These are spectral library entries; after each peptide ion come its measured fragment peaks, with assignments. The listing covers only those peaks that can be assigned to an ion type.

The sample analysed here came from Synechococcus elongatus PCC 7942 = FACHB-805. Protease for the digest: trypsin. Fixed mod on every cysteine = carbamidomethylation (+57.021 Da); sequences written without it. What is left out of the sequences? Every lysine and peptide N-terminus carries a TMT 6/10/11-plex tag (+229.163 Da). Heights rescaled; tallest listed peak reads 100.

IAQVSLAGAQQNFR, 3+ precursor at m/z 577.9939
<pre>
[112.087, 7] <imm R-NH3>
[120.081, 17] <imm F>
[158.092, 12] <y1-NH3>
[175.119, 60] <y1>
[230.170, 100] <tag ion>
[322.187, 6] <y2>
[343.254, 17] <b1>
[414.292, 32] <b2>
[514.355, 7] <a3>
[542.350, 63] <b3>
[564.289, 13] <y4>
[641.418, 24] <b4>
[675.322, 7] <y5-NH3>
[692.347, 12] <y5>
[710.440, 32] <b5-H2O>
[728.450, 35] <b5>
[763.382, 8] <y6>
[820.406, 45] <y7>
[841.534, 6] <b6>
[891.443, 30] <y8>
[1004.526, 9] <y9>
</pre>
Estimated confidence: confident

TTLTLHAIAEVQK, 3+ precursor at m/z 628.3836
<pre>
[110.072, 100] <imm H>
[185.129, 4] <int AI>
[209.104, 7] <int HA>
[230.170, 47] <tag ion>
[303.223, 6] <a1>
[331.218, 15] <b1>
[376.276, 18] <y1>
[432.266, 3] <b2>
[448.774, 32] <b6(2+)>
[484.292, 24] <b7(2+)>
[487.307, 3] <y2-NH3>
[504.334, 19] <y2>
[545.350, 9] <b3>
[576.354, 9] <b9(2+)>
[603.403, 13] <y3>
[646.397, 34] <b4>
[731.486, 4] <a5>
[732.444, 10] <y4>
[741.470, 11] <b5-H2O>
[759.481, 50] <b5>
[803.482, 20] <y5>
[916.567, 9] <y6>
[987.603, 8] <y7>
</pre>
Estimated confidence: confident

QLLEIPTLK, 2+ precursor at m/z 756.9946
<pre>
[230.171, 100] <tag ion>
[330.234, 12] <a1>
[358.229, 42] <b1>
[376.276, 39] <y1>
[443.319, 5] <a2>
[456.788, 6] <y6-NH3(2+)>
[471.314, 27] <b2>
[489.360, 10] <y2>
[584.397, 20] <b3>
[590.407, 5] <y3>
[685.445, 10] <a4>
[687.460, 71] <y4>
[713.440, 63] <b4>
[798.530, 6] <a5>
[800.544, 15] <y5>
[826.524, 25] <b5>
[929.589, 7] <y6>
[1042.673, 7] <y7>
[1155.757, 5] <y8>
</pre>
Estimated confidence: confident

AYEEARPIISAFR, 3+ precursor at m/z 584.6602
<pre>
[112.087, 20] <imm R-NH3>
[120.081, 52] <imm F>
[136.076, 34] <imm Y>
[158.092, 21] <y1-NH3>
[175.119, 74] <y1>
[230.170, 100] <tag ion>
[273.212, 7] <a1>
[301.207, 21] <b1>
[305.160, 8] <y2-NH3>
[464.270, 11] <b2>
[475.251, 12] <b6(2+)>
[480.258, 10] <y4>
[515.812, 33] <y9(2+)>
[565.317, 7] <a3>
[593.310, 22] <b3>
[593.344, 15] <y5>
[680.375, 7] <b10(2+)>
[680.881, 9] <b10(2+) M+1>
[694.360, 8] <a4>
[715.897, 9] <b11(2+)>
[722.355, 29] <b4>
[793.392, 7] <b5>
[803.477, 51] <y7>
[932.469, 10] <b6-NH3>
</pre>
Estimated confidence: confident